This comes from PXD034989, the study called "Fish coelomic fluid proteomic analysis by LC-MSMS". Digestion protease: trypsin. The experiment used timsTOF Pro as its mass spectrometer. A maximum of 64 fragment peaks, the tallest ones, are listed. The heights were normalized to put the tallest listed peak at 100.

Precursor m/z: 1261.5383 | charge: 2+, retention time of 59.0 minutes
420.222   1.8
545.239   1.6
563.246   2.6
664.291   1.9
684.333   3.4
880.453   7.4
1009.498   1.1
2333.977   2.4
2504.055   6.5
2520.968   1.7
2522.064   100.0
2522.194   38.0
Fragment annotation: 2522.064 -> p, 880.453 -> y7, 684.333 -> y5, 563.246 -> b5, 2333.977 -> y20, 664.291 -> b6, 420.222 -> y3, 545.239 -> b5-18, 1009.498 -> y8
Candidate peptides:
1. TSC[Carbamidomethyl]TLTC[Carbamidomethyl]EGDTTDAEPVTYSWK [0.90]
Matched intensity: 73%; Cleavages seen: 7 of 21; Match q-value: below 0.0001; Precursor neutral mass: 2521.062 Da